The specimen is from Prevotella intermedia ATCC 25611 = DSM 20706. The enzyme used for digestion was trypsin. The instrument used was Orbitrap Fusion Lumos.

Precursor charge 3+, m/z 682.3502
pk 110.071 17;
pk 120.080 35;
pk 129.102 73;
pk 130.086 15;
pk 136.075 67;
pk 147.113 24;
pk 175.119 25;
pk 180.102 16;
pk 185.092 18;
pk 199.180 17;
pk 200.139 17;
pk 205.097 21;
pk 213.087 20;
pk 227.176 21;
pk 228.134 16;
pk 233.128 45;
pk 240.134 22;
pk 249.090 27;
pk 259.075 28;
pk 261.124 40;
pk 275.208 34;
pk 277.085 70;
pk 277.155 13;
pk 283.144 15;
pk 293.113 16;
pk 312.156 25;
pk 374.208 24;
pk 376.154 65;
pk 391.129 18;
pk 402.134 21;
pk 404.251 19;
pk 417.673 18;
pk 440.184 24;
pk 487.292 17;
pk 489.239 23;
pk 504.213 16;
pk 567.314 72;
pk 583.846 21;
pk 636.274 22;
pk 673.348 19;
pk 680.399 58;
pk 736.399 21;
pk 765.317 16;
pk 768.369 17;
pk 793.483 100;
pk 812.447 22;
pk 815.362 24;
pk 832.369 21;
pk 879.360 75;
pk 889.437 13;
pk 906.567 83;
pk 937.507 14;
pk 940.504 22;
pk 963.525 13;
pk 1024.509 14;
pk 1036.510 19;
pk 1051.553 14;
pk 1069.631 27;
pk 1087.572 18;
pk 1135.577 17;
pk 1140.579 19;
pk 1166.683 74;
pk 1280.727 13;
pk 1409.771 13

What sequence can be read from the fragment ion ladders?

Precursor record: m/z 682.3502 | charge 3+ | neutral mass 2044.029 Da.

Series: y; read from: C-terminus; start: water plus a proton (19.018):
y1 147.113: +128.095 = K
y2 275.208: +128.095 = K
y3 404.251: +129.043 = E
y4 567.314: +163.063 = Y
y5 680.399: +113.085 = L/I
y6 793.483: +113.084 = L/I
y7 906.567: +113.084 = L/I
y8 1069.631: +163.064 = Y
y9 1166.683: +97.052 = P
y10 1280.727: +114.044 = N
y11 1409.771: +129.044 = E
MH+ exceeds the last y ion by 635.27, corresponding to residues left unassigned

The b ions, taken from the N-terminus, build up from a proton (1.007):
b2 277.085: +276.078 = a gap that may be E + M(+15.99) (this step gives no order)
b3 376.154: +99.069 = V
b4 489.239: +113.085 = L/I
b5 636.274: +147.035 = M(+15.99)
b6 765.317: +129.043 = E
b7 879.360: +114.043 = N

Reading, N- to C-terminus: (276.078 Da)VLM(ox)ENPYLLLYEKK (unresolved stretches are given as masses). L = Leu or Ile.

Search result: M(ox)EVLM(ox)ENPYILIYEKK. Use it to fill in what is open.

M(ox)E weighs 276.078, for the gap of 276.078.
The peptide's calculated mass is 2044.026 Da.

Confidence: secure, 99%
Fragment matches:
* 147.11 = y(1)
* 275.21 = y(2)
* 404.25 = y(3)
* 567.31 = y(4)
* 680.40 = y(5)
* 793.48 = y(6)
* 906.57 = y(7)
* 1069.63 = y(8)
* 1166.68 = y(9)
* 583.85 = y(9)++
* 1280.73 = y(10)
* 1409.77 = y(11)
* 277.09 = b(2)
* 376.15 = b(3)
* 489.24 = b(4)
* 636.27 = b(5)
* 765.32 = b(6)
* 879.36 = b(7)
* 129.10 = y(1)-H2O
* 130.09 = y(1)-NH3
* 940.50 = y(15)-H2O++
* 213.09 = b(2)-CH4SO
* 259.08 = b(2)-H2O
* 312.16 = b(3)-CH4SO
* 815.36 = b(7)-CH4SO
* 249.09 = a(2)
* 199.18 = IL-CO internal
* 227.18 = IL internal
* 233.13 = PY-CO internal
* 261.12 = PY internal
* 277.16 = YI internal
* 293.11 = YE internal
* 374.21 = PYI internal
* 391.13 = M(ox)EN internal
* 487.29 = PYIL internal
* 504.21 = LM(ox)EN internal
* 136.08 = imm Y